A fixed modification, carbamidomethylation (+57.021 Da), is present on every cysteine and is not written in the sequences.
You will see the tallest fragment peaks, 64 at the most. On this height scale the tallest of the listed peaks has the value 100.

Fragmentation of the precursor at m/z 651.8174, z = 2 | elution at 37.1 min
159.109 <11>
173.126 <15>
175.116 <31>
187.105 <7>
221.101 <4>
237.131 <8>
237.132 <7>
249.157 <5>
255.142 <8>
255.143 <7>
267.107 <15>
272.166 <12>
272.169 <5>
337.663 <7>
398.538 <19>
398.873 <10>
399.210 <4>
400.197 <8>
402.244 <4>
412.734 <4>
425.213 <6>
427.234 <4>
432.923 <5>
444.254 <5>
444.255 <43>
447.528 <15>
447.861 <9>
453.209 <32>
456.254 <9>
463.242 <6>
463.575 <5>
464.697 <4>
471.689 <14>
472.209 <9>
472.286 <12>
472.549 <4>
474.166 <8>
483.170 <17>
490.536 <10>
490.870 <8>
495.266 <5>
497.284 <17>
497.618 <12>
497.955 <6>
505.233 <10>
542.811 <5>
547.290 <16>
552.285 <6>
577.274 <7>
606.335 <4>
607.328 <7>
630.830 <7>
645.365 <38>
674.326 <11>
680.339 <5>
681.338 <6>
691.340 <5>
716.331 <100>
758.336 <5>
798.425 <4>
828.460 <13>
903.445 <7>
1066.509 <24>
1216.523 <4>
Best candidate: VHYIEGCTAPR, 98%
Mods: only the fixed ones; Backbone bonds with an ion: 5 of 10; Organism: Cuniculiplasma divulgatum
Marked peaks:
175.12 → y1
237.13 → b2
255.14 → y2-NH3
272.17 → y2
400.20 → b3
427.23 → y4-NH3
444.26 → y4
495.27 → b4-H2O
681.34 → b6-H2O
903.45 → y8
1066.51 → y9

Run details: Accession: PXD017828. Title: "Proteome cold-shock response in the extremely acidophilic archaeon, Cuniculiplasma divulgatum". The sample under study is from Cuniculiplasma divulgatum. Experimental condition: strain: S5 (JCM 30642T); material: cells; medium: modified DSMZ medium 88. Proteins were cut into peptides with trypsin.